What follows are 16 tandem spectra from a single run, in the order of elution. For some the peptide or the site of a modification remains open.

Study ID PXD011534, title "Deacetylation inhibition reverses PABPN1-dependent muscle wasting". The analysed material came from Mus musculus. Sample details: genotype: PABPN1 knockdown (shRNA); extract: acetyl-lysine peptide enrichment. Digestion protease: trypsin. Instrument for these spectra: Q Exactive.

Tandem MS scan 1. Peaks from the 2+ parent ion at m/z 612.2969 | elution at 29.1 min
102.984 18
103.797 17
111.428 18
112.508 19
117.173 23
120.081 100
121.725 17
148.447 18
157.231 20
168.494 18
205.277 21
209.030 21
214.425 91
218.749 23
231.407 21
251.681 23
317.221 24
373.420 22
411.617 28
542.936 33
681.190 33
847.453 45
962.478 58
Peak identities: y2 +K(ac)K = 317.221, y7 = 847.453, y8 +D = 962.478, immonium F = 120.081
Likeliest peptide: FNDGTDEKK(ac)K (prob. 0.70); else FNDGTDEK(ac)KK (prob. 0.10); else FNDGTDEKKK(ac) (prob. 0.10)
Species: Mus musculus

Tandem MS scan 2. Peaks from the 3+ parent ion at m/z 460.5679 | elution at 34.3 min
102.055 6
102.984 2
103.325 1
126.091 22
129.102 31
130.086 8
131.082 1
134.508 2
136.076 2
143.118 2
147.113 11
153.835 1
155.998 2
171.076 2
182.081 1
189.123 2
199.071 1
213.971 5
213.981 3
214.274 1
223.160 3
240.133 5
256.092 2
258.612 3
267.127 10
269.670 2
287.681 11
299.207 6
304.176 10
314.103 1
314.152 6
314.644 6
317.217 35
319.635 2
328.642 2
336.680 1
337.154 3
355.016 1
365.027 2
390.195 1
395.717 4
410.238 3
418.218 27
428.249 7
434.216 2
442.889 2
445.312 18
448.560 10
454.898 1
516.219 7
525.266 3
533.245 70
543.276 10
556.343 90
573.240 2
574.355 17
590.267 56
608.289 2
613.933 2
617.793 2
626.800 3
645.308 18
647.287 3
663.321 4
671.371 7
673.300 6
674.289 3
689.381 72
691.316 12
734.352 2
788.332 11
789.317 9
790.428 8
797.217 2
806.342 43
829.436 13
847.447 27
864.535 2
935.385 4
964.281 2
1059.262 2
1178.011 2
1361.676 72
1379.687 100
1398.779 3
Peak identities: y1 +K = 147.113, y2 +K(ac) = 317.217, y3 +K = 445.312, y3^2 = 223.160, y4 +E = 574.355, y4^2 = 287.681, y5 +D = 689.381, y6 +T = 790.428, y6^2 = 395.717, y7 +G = 847.447, b2 +RF = 304.176, b3 +N = 418.218, b4 +D = 533.245, b4^2 = 267.127, b5 +G = 590.267, b6 +T = 691.316, b7 +D = 806.342, b8 +E = 935.385, y1-H2O = 129.102, y1-NH3 = 130.086, y2-H2O = 299.207, y4-H2O = 556.343, y5-H2O = 671.371, y5-NH3^2 = 336.680, y7-H2O = 829.436, b4-NH3 = 516.219, b4-NH3^2 = 258.612, b5-NH3 = 573.240, b6-H2O = 673.300, b6-NH3 = 674.289, b6-H2O^2 = 337.154, b7-H2O = 788.332, b7-NH3 = 789.317, b10-H2O^2 = 608.289, a6 = 663.321, prec = 1379.687, int. EKK(ac)-H2O = 410.238, int. EKK(ac) = 428.249, int. DEKK(ac) = 543.276, immonium E = 102.055, immonium K(ac)-NH3 = 126.091, immonium K(ac) = 143.118
Likeliest peptide: RFNDGTDEKK(ac)K (prob. 0.99)
Modifications: acetylation on K10 | Precursor error: -1.6 ppm | Explained intensity: 80% | Species: Mus musculus | Stretches of unproven order: R1-F2

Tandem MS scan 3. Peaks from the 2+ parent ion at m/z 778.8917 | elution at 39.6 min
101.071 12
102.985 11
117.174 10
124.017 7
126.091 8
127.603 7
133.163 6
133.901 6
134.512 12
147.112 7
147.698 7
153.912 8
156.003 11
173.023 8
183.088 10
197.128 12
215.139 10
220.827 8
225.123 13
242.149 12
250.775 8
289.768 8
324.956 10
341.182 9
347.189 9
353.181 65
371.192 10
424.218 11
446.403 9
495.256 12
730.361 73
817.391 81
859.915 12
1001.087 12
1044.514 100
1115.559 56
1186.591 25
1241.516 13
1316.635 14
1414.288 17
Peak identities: y1 +K = 147.112, y6 = 730.361, y7 +S = 817.391, y9 +GK(ac) = 1044.514, y10 +A = 1115.559, y11 +A = 1186.591, b3 +ELQ = 371.192, b2-H2O = 225.123, b3-H2O = 353.181, b4-H2O = 424.218, b5-H2O = 495.256, a2 = 215.139, int. LQ = 242.149, immonium Q = 101.071, immonium K(ac)-NH3 = 126.091
Likeliest peptide: ELQAAGK(ac)SPEDLEK (prob. 0.90)
Modifications: acetylation on K7 | Precursor error: -2.6 ppm | Explained intensity: 67% | Stretches of unproven order: E1-Q3, G6-K7, P9-E13

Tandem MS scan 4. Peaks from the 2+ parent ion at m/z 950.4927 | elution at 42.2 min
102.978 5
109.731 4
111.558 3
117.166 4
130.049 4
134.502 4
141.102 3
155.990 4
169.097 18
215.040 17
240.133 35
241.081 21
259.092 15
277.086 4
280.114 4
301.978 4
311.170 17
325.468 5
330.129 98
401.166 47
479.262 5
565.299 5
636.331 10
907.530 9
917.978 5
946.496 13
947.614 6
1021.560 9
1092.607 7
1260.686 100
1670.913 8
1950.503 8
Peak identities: y10 = 1021.560, y11 +A = 1092.607, y13 +PA = 1260.686, b1 +(ac)-S = 130.049, b2 +E = 259.092, b3 +A = 330.129, b4 +A = 401.166, b2-H2O = 241.081, int. AP-CO = 141.102, int. AP = 169.097, int. AAP = 240.133, int. AAPA = 311.170, int. PAAPAA = 479.262
Likeliest peptide: (ac)-SEAAPAAPAAAPPAEKAPAK(ac) (prob. 0.80); else (ac)-SEAAPAAPAAAPPAEK(ac)APAK (prob. 0.10)
Species: Mus musculus

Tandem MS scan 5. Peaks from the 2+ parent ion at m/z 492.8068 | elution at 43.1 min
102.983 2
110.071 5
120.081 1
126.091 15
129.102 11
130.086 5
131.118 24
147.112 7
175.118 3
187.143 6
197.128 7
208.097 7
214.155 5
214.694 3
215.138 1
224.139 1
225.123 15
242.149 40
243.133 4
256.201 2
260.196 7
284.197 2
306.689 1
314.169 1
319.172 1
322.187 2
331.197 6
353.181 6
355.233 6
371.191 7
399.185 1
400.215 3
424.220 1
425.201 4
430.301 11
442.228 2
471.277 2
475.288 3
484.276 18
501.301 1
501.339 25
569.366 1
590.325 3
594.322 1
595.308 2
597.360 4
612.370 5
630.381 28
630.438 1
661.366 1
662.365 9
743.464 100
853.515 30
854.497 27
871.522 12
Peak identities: y1 +K = 147.112, y2 +I = 260.196, y3 +K(ac) = 430.301, y4 +A = 501.339, y5 +E = 630.381, y6 +L = 743.464, y7 +Q = 871.522, b2 +IQ = 242.149, b3 +L = 355.233, b4 +E = 484.276, y1-H2O = 129.102, y1-NH3 = 130.086, y5-H2O = 612.370, y5-H2O^2 = 306.689, y7-H2O = 853.515, y7-NH3 = 854.497, b2-H2O = 224.139, b2-NH3 = 225.123, a2 = 214.155, int. LE-CO = 215.138, int. LE = 243.133, int. K(ac)I-CO = 256.201, int. K(ac)I = 284.197, int. LEA = 314.169, int. QLE-H2O = 353.181, int. QLE = 371.191, int. QLEA = 442.228, immonium K(ac)-NH3 = 126.091
Likeliest peptide: IQLEAK(ac)IK (prob. 0.99)
Modifications: acetylation on K6 | Precursor error: -2.5 ppm | Explained intensity: 79% | Stretches of unproven order: none

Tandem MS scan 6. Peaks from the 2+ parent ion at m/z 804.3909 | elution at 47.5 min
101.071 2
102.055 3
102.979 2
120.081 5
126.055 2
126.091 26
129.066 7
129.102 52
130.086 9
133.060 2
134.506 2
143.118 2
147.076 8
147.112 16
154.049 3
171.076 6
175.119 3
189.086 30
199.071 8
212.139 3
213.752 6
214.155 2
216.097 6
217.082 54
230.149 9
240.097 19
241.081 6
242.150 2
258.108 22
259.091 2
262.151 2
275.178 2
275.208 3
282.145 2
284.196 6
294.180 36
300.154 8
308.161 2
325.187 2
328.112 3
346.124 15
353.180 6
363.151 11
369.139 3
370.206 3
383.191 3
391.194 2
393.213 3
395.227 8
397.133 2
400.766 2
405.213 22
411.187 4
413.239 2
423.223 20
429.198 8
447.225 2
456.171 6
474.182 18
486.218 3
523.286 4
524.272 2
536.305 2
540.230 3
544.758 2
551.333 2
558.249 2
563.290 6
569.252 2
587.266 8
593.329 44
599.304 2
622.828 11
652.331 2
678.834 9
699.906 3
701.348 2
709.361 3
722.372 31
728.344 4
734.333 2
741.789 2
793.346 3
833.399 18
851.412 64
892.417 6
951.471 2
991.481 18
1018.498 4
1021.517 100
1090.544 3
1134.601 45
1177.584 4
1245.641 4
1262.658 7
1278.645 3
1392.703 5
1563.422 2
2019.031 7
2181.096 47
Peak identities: y1 +K = 147.112, y2 +F = 294.180, y3 +E = 423.223, y4 +I = 536.305, y5 +G = 593.329, y6 +E = 722.372, y7 +E = 851.412, y8 +K(ac) = 1021.517, y9 +L = 1134.601, y10 +Q = 1262.658, b2 +SE = 217.082, b3 +E = 346.124, b4 +Q = 474.182, b5 +L = 587.266, y1-H2O = 129.102, y1-NH3 = 130.086, y3-H2O = 405.213, y7-H2O = 833.399, y10-NH3 = 1245.641, y10-H2O^2 = 622.828, b2-H2O = 199.071, b3-H2O = 328.112, b4-H2O = 456.171, b5-H2O = 569.252, a2 = 189.086, int. QL-CO = 214.155, int. EQ-H2O = 240.097, int. EE-H2O = 241.081, int. QL = 242.150, int. EQ = 258.108, int. EE = 259.091, int. K(ac)E-H2O = 282.145, int. LK(ac) = 284.196, int. K(ac)E = 300.154, int. LK(ac)E-H2O = 395.227, int. K(ac)EE-H2O = 411.187, int. LK(ac)E = 413.239, int. K(ac)EE = 429.198, int. GIEF = 447.225, int. K(ac)EEG = 486.218, immonium Q = 101.071, immonium E = 102.055, immonium F = 120.081, immonium K(ac)-NH3 = 126.091, immonium K(ac) = 143.118
Likeliest peptide: SEEQLK(ac)EEGIEFK (prob. 0.99)
Modifications: acetylation on K6 | Precursor error: -3.3 ppm | Explained intensity: 74% | Species: Mus musculus | Stretches of unproven order: S1-E2

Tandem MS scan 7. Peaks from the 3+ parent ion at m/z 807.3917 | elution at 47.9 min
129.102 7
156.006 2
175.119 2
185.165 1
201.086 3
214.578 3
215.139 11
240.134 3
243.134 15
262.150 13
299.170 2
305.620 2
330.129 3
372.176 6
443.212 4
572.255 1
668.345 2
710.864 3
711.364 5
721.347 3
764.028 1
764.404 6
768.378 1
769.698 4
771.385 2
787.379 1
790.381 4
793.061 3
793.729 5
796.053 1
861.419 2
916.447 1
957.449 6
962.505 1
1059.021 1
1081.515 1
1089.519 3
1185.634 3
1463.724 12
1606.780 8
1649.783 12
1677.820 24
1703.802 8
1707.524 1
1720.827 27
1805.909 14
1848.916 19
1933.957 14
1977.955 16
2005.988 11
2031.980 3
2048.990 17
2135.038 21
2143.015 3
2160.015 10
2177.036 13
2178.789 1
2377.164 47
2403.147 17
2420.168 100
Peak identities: y1 +R = 175.119, y8 = 962.505, y12 = 1463.724, y14 +AD = 1649.783, y15 +A = 1720.827, y16 +K = 1848.916, y17 +E = 1977.955, y18 +A = 2048.990, y19^2 +E = 1089.519, y20^3 +E = 769.698, b2 +LE = 243.134, b3 +E = 372.176, b4 +A = 443.212, b5 +E = 572.255, b7 +KA = 771.385, b9 +AD = 957.449, y15-NH3 = 1703.802, y16-NH3^2 = 916.447, y18-NH3 = 2031.980, y19-H2O = 2160.015, a2 = 215.139, prec = 2420.168, int. EEA = 330.129
Likeliest peptide: LEEAEKAADESERGM(ox)KVIENR (prob. 0.90)
Modifications: oxidation on M15 | Precursor error: -4.8 ppm | Explained intensity: 53% | Stretches of unproven order: A8-D9, E10-R13, G14-N20

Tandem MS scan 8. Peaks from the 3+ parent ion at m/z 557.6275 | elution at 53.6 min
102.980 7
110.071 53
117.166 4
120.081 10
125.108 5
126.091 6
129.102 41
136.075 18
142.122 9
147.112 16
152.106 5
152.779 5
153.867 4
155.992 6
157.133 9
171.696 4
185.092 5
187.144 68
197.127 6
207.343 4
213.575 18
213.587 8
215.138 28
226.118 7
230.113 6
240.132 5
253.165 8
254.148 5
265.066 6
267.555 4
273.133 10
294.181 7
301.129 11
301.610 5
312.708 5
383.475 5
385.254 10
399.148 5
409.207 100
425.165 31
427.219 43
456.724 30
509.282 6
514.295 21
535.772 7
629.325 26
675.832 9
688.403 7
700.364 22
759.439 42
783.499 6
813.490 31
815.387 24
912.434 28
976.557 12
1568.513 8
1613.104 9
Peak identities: y3 +LPR = 385.254, y4 +E = 514.295, y5 +D = 629.325, y6 +A = 700.364, y7 +D = 815.387, y8 +P = 912.434, y8^2 = 456.724, y11^3 +LEA = 409.207, b5 = 688.403, b6 +A = 759.439, int. PDAD = 399.148, immonium F = 120.081, immonium K(ac)-NH3 = 126.091
Likeliest peptide: KFK(ac)LEAPDADELPR (prob. 0.90); else K(ac)FKLEAPDADELPR (prob. 0.05)
Modifications: acetylation on K3 | Precursor error: -4.1 ppm | Explained intensity: 37% | Species: Mus musculus | Stretches of unproven order: K1-K3, L4-E5, L12-R14

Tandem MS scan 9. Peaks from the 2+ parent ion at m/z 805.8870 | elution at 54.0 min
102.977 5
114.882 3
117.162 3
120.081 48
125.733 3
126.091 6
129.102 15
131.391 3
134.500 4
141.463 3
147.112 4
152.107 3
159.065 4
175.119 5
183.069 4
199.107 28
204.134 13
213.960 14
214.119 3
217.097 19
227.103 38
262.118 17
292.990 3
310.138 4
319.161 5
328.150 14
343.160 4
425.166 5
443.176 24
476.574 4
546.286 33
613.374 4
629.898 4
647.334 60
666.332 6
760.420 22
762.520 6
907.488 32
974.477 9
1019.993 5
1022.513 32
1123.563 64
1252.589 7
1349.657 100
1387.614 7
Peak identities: y1 +K = 147.112, y2 +G = 204.134, y3 +D = 319.161, y5 +GK(ac) = 546.286, y6 +T = 647.334, y7 +L = 760.420, y8 +F = 907.488, y9 +D = 1022.513, y10 +T = 1123.563, y12 +PE = 1349.657, b2 +FN = 262.118, y1-H2O = 129.102, y12-H2O^2 = 666.332, int. PE-CO = 199.107, int. PE = 227.103, int. PET-H2O = 310.138, int. PET = 328.150, int. GK(ac)D = 343.160, int. PETD = 443.176, immonium F = 120.081, immonium K(ac)-NH3 = 126.091
Likeliest peptide: FNPETDFLTGK(ac)DGK (prob. 0.99)
Modifications: acetylation on K11 | Precursor error: -1.8 ppm | Explained intensity: 81% | Species: Mus musculus | Stretches of unproven order: F1-N2, P3-E4, G10-K11

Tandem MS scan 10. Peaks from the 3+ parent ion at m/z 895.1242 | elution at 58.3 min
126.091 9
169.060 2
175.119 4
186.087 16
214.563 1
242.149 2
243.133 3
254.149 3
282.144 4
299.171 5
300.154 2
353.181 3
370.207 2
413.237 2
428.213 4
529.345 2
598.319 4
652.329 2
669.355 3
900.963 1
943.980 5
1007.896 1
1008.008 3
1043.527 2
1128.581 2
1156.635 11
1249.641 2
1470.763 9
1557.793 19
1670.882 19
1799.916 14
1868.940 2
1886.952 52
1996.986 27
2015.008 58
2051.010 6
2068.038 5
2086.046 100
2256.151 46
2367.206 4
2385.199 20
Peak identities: y1 +R = 175.119, y4 +IQI = 529.345, y10 = 1156.635, y14 = 1470.763, y15 +S = 1557.793, y16 +L = 1670.882, y17 +E = 1799.916, y18 +S = 1886.952, y18^2 = 943.980, y19 +Q = 2015.008, y19^2 = 1008.008, y20 +A = 2086.046, y20^2 = 1043.527, y21 +K(ac) = 2256.151, y21^2 = 1128.581, y22 +E = 2385.199, y23^2 +L = 1249.641, b2 +AN = 186.087, b3 +L = 299.171, b4 +E = 428.213, b5 +K(ac) = 598.319, b6 +A = 669.355, y18-H2O = 1868.940, y19-H2O = 1996.986, y20-H2O = 2068.038, b2-NH3 = 169.060, b3-NH3 = 282.144, b6-NH3 = 652.329, int. K(ac)A = 242.149, int. LE = 243.133, int. EK(ac) = 300.154, int. K(ac)AQ = 370.207, int. LEK(ac) = 413.237, immonium K(ac)-NH3 = 126.091
Likeliest peptide: ANLEK(ac)AQSELSGAADEAARAEIQIR (prob. 0.99)
Modifications: acetylation on K5 | Precursor error: -2.4 ppm | Explained intensity: 96% | Species: Mus musculus | Stretches of unproven order: A1-N2, G12-D15, E16-E21, I22-I24

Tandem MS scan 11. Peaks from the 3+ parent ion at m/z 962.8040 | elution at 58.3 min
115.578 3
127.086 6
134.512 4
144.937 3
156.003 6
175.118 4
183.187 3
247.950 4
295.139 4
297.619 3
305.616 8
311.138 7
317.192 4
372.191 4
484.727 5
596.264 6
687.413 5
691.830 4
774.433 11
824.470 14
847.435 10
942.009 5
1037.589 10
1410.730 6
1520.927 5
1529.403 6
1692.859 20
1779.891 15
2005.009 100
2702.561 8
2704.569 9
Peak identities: y1 +R = 175.118, y3 +AA = 317.192, y7 = 687.413, y8 +H = 824.470, y10 +NV = 1037.589, y17 = 1692.859, y18 +S = 1779.891, y21 +PGA = 2005.009, b2 +FY = 311.138
Likeliest peptide: FYTK(ac)WNPGASPADTGDVNVHSGIIAAR (prob. 0.90)
Modifications: acetylation on K4 | Precursor error: -6.7 ppm | Explained intensity: 60% | Species: Mus musculus | Stretches of unproven order: F1-Y2, T3-N6, P7-A9, P11-V17, N18-V19, S21-I24

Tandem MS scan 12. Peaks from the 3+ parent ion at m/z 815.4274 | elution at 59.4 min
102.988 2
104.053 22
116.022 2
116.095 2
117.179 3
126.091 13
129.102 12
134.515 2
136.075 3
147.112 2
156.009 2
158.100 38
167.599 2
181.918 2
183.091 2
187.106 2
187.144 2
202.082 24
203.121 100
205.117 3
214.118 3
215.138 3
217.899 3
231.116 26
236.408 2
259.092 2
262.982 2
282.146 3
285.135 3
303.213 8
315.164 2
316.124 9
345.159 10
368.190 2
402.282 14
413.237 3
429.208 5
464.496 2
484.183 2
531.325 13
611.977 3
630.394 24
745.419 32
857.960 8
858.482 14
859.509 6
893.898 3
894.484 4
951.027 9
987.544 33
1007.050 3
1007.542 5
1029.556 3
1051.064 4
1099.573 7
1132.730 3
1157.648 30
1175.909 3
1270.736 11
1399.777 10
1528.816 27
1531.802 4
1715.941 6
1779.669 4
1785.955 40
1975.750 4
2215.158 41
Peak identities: y1 +K = 147.112, y2 +R = 303.213, y3 +V = 402.282, y4 +E = 531.325, y5 +V = 630.394, y6 +D = 745.419, y8 +EI = 987.544, y9 +K(ac) = 1157.648, y10 +L = 1270.736, y11 +E = 1399.777, y12 +E = 1528.816, y14^2 +SV = 857.960, y15 +A = 1785.955, y17^2 +NL = 1007.050, b2 +MV = 231.116, b3 +N = 345.159, y1-H2O = 129.102, a2 = 203.121, int. SV = 187.106, int. NS = 202.082, int. VN = 214.118, int. EE = 259.092, int. SNL = 315.164, int. NSN = 316.124, int. ELK(ac) = 413.237, int. NSNL = 429.208, immonium M = 104.053, immonium K(ac)-NH3 = 126.091
Likeliest peptide: MVNSNLASVEELK(ac)EIDVEVRK (prob. 0.99)
Modifications: acetylation on K13 | Precursor error: -1.0 ppm | Explained intensity: 70% | Species: Mus musculus | Stretches of unproven order: M1-V2, N5-L6, S8-V9, E14-I15

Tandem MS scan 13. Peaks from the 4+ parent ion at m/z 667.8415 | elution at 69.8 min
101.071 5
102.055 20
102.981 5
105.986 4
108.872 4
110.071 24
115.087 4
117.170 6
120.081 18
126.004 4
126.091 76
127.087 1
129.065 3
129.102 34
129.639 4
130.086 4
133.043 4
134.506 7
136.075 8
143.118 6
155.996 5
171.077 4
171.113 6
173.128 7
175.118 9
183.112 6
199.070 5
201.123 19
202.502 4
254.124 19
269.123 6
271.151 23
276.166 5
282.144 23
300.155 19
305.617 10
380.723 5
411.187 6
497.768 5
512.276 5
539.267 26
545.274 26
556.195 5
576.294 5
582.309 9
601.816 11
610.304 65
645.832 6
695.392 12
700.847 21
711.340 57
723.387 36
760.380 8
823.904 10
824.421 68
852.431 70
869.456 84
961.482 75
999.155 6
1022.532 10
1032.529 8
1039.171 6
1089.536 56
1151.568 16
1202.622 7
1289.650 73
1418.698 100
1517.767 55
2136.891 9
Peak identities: y1 +R = 175.118, y2 +T = 276.166, y6 = 711.340, y7 +L = 824.421, y8 +H = 961.482, y10 +GA = 1089.536, y10^2 = 545.274, y11 +I = 1202.622, y11^2 = 601.816, y12 +S = 1289.650, y13 +E = 1418.698, y14 +V = 1517.767, y15^2 +E = 823.904, b2 +NR = 271.151, b5 +PGN = 539.267, b6 +A = 610.304, b7 +L = 723.387, b8 +E = 852.431, b9 +K(ac) = 1022.532, b10 +E = 1151.568, b10^2 = 576.294, y13-H2O^2 = 700.847, b2-NH3 = 254.124, a6 = 582.309, a7 = 695.392, int. GA-CO = 101.071, int. GA = 129.065, int. IG = 171.113, int. SI-CO = 173.128, int. SI-H2O = 183.112, int. SI = 201.123, int. PGN = 269.123, int. EK(ac)-H2O = 282.144, int. EK(ac) = 300.155, immonium E = 102.055, immonium H = 110.071, immonium K(ac)-NH3 = 126.091, immonium Y = 136.075, immonium K(ac) = 143.118
Likeliest peptide: NRPGNALEK(ac)EVESIGAHLNAYSTR (prob. 0.99)
Modifications: acetylation on K9 | Precursor error: +0.2 ppm | Explained intensity: 80% | Species: Mus musculus | Stretches of unproven order: N1-R2, P3-N5, G15-A16, N19-S22

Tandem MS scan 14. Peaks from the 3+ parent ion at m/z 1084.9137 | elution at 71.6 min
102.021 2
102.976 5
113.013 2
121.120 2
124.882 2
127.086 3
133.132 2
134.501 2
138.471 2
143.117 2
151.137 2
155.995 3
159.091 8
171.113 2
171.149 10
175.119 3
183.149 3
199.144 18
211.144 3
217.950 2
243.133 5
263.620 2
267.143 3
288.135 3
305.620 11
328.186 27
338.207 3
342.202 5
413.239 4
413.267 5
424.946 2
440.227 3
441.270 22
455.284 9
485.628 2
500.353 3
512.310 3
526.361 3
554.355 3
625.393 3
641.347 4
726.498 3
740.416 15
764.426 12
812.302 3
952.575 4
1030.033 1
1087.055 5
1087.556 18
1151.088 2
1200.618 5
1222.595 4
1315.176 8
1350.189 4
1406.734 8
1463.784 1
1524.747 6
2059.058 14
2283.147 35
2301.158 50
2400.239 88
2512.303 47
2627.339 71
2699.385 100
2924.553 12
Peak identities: y1 +R = 175.119, y4 +VIL = 500.353, y12^2 = 764.426, y17 = 2059.058, y17^2 = 1030.033, y18^2 +N = 1087.055, y19 +Q = 2301.158, y19^2 = 1151.088, y20 +V = 2400.239, y20^2 = 1200.618, y23 +ADI = 2699.385, y23^2 = 1350.189, y24^2 +L = 1406.734, b2 +VV = 199.144, b3 +E = 328.186, b4 +L = 441.270, b5 +L = 554.355, b6 +A = 625.393, b7 +D = 740.416, b9 +IV = 952.575, y19-H2O = 2283.147, a2 = 171.149, a5 = 526.361, int. EL = 243.133, int. VEL = 342.202, int. IEK(ac) = 413.239, int. VELL = 455.284, immonium K(ac) = 143.117
Likeliest peptide: VVELLADIVQNSSLEDSQIEK(ac)ERDVILR (prob. 0.90)
Modifications: acetylation on K21 | Precursor error: -1.7 ppm | Explained intensity: 64% | Species: Mus musculus | Stretches of unproven order: S12-D16, S17-D24, V25-L27

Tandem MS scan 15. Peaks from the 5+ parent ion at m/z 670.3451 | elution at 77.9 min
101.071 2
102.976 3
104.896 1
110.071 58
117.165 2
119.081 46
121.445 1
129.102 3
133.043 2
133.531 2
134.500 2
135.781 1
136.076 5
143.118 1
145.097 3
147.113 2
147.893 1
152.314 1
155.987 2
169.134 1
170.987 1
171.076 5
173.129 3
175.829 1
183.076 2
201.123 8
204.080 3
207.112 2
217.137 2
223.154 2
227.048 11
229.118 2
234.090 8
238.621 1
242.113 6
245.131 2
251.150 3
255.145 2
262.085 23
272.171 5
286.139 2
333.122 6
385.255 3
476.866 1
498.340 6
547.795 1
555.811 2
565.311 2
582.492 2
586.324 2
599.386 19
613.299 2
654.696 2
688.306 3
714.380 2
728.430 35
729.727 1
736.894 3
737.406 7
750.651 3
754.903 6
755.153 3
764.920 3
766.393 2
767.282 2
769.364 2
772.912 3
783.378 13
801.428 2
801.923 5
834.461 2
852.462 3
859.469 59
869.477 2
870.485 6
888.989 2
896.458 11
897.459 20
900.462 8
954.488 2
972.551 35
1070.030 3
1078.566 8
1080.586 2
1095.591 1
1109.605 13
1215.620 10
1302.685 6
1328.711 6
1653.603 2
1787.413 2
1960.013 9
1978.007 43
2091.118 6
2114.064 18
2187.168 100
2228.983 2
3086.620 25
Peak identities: y2 +PR = 272.171, y3 +L = 385.255, y4 +L = 498.340, y5 +T = 599.386, y6 +E = 728.430, y7 +M = 859.469, y8 +L = 972.551, y9 +H = 1109.605, y14^2 = 888.989, y18 = 2187.168, y18^3 = 729.727, y26 = 3086.620, b2 +TC(cam) = 262.085, b3 +A = 333.122, y2-NH3 = 255.145, y12-H2O^2 = 737.406, a2 = 234.090, int. TV-CO = 173.129, int. TV = 201.123, int. LM-CO = 217.137, int. HL-CO = 223.154, int. LM = 245.131, int. HL = 251.150, immonium H = 110.071, immonium C(cam) = 133.043, immonium Y = 136.076
Likeliest peptide: TC(cam)AYTNHTVLPEALERWPVHLMETLLPR (prob. 0.90)
Modifications: carbamidomethylation on C2 | Precursor error: -1.9 ppm | Explained intensity: 55% | Species: Mus musculus | Stretches of unproven order: T1-C2, Y4-L10, P11-L14, E15-V19, P27-R28

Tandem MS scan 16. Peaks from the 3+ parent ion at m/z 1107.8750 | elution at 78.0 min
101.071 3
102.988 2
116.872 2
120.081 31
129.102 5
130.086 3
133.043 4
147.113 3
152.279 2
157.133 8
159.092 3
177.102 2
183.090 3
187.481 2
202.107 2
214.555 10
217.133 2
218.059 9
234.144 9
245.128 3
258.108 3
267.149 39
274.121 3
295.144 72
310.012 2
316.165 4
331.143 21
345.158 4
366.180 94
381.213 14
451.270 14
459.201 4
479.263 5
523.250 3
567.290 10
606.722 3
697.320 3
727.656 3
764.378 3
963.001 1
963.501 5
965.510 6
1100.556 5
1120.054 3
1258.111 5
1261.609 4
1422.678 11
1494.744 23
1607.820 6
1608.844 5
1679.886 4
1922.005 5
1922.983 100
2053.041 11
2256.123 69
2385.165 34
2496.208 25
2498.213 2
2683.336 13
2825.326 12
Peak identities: y1 +K = 147.113, y2 +S = 234.144, y3 +F = 381.213, y4 +W = 567.290, y8 = 965.510, y12 = 1494.744, y13 +I = 1607.820, y16 +PFA = 1922.983, y19 +GFE = 2256.123, y20 +E = 2385.165, y23 +GLQ = 2683.336, b2 +FF = 295.144, b3 +A = 366.180, b4 +I = 479.263, y1-H2O = 129.102, y1-NH3 = 130.086, y19-NH3^2 = 1120.054, y21-NH3 = 2496.208, y24-H2O = 2825.326, a2 = 267.149, a4 = 451.270, int. PF-CO = 217.133, int. C(cam)G = 218.059, int. PF = 245.128, int. QE = 258.108, int. IC(cam) = 274.121, int. PFA = 316.165, int. IC(cam)G = 331.143, int. AIC(cam) = 345.158, int. C(cam)GLQ = 459.201, immonium Q = 101.071, immonium F = 120.081, immonium C(cam) = 133.043, immonium W = 159.092
Likeliest peptide: FFAIC(cam)GLQEGFEPFAINMQRPVTTWFSK (prob. 0.99)
Modifications: carbamidomethylation on C5 | Precursor error: -3.6 ppm | Explained intensity: 86% | Species: Mus musculus | Stretches of unproven order: G6-Q8, G10-E12, P13-A15, N17-R20, P21-T24